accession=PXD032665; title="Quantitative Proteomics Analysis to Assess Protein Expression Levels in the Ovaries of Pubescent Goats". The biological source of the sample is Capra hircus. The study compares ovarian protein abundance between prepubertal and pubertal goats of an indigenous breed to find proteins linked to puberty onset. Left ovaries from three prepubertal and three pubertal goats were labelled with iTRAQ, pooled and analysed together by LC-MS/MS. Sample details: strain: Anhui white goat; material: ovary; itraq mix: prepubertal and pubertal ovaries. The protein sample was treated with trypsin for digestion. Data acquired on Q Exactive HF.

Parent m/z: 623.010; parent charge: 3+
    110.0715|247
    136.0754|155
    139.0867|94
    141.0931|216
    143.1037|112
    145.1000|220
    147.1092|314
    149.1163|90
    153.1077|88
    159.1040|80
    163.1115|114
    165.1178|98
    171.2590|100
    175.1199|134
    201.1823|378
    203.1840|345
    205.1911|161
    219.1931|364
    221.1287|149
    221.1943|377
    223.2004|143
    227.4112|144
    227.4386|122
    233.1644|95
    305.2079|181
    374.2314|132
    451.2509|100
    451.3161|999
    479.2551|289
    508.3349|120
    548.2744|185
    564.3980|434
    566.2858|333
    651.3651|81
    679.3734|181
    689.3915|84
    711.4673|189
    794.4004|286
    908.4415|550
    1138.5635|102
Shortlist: {"[iTRAQ8plex]-C[Propionamide]SIDNFTFIK[iTRAQ8plex]": "probable"}
Elemental formula: C71[13C]14H135N19[15N]2O23S
Theoretical neutral mass: 1866.0171 Da
Backbone bonds with an ion: 8 of 9
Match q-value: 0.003
Measured neutral mass: 1866.008 Da
Order not shown by the fragments: F6-T7
Fragment ions:
ion	m/z
y1	451.3161
b1	479.2551
b2-H2O	548.2744
y2	564.3980
b2	566.2858
y8++	651.3651
b3	679.3734
y3	711.4673
b4	794.4004
b5	908.4415
b7-H2O	1138.5635